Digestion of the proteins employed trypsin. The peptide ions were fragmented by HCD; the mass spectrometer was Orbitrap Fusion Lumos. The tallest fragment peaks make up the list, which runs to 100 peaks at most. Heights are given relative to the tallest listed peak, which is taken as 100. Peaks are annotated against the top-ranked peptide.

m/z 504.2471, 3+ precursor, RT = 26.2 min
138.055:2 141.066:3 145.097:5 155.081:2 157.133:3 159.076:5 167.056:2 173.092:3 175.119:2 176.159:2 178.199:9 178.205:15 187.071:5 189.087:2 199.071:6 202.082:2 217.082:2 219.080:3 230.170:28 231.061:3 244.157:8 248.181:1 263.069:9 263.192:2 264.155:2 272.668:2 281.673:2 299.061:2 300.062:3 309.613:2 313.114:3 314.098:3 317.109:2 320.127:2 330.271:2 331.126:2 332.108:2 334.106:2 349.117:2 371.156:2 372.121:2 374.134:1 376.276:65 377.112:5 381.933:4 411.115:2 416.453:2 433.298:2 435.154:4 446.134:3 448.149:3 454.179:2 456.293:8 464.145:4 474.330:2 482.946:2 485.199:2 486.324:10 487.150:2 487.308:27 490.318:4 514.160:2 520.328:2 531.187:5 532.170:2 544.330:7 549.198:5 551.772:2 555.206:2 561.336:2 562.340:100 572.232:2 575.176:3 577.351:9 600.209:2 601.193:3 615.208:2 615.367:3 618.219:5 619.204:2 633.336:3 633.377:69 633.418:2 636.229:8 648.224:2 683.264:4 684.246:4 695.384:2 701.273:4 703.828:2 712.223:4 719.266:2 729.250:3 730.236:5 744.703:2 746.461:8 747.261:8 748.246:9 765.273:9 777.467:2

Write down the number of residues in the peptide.
Peptide length = 12 residues.

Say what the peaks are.
562.340  y3
633.377  y4
376.276  y1
230.170  cleaved tag
487.308  y2-H2O
748.246  b7-NH3
263.069  internal M[Oxidation]D
765.273  b7
244.157  y2-H2O(2+)
636.229  b6
747.261  b7-H2O
746.461  y5
544.330  y3-H2O
199.071  internal SE-H2O
618.219  b6-H2O
377.112  internal M[Oxidation]DN
549.198  b5
187.071  internal GE
145.097  a2
531.187  b5-H2O
159.076  internal GE-CO
435.154  b4
464.145  internal M[Oxidation]DNS
701.273  b7-CH4SO
313.114  internal NSE-H2O
219.080  internal AM[Oxidation]
173.092  b2
448.149  internal AM[Oxidation]DN
615.367  y4-H2O
281.673  y3(2+)
217.082  internal SE
334.106  internal AM[Oxidation]D
371.156  b4-CH4SO
532.170  b5-NH3
619.204  b6-NH3
572.232  b6-CH4SO
317.109  internal DNS
320.127  b3
485.199  b5-CH4SO
155.081  b2-H2O
202.082  internal NS
189.087  internal SE-CO
331.126  internal NSE
272.668  y3-H2O(2+)

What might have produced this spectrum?
TAM[Oxidation]DNSEIAGEK[TMT6plex] [0.99]

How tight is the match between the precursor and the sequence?
Against the calculated m/z of 504.2467, the error is +0.7 ppm.

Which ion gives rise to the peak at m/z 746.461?
The ion at m/z 746.461 is y5, corresponding to the last 5 residues (IAGEK), charge 1+.